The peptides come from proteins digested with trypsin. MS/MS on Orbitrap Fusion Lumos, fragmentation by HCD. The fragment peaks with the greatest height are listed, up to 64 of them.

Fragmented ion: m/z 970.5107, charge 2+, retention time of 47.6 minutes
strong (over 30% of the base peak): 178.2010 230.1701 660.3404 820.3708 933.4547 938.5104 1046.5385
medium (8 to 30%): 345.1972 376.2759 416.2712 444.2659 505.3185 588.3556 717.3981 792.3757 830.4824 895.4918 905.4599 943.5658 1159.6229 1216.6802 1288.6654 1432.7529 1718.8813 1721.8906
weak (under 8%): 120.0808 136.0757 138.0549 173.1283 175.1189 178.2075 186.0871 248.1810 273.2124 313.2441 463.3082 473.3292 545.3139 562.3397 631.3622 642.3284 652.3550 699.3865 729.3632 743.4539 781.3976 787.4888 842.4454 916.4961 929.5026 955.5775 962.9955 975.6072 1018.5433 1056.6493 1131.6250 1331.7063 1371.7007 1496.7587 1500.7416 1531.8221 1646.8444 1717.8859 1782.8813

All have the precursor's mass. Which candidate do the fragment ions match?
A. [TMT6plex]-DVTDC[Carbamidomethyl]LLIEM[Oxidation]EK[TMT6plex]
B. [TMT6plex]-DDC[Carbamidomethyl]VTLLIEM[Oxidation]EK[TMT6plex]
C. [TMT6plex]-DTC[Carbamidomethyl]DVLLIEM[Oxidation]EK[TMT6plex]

A

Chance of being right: 0.99
Ions assigned: 938.51 prec-CH4SO^2 | 1046.54 b7 | 660.34 b4 | 230.17 whole tag | 933.45 b6 | 820.37 b5 | 345.20 b1 | 376.28 y1 | 1159.62 b8 | 830.48 y5-CH4SO | 588.36 y3-CH4SO | 717.40 y4-CH4SO | 1216.68 y8-CH4SO | 1288.67 b9 | 943.57 y6-CH4SO | 444.27 b2 | 905.46 a6 | 416.27 a2 | 792.38 a5 | 1432.75 y10-CH4SO | 505.32 y2 | 545.31 b3 | 1331.71 y9-CH4SO | 1018.54 a7 | 1131.63 a8 | 1056.65 y7-CH4SO | 1531.82 y11-CH4SO | 781.40 y4 | 1500.74 b11-CH4SO | 1371.70 b10-CH4SO | 642.33 b4-H2O | 652.36 y3 | 1496.76 y10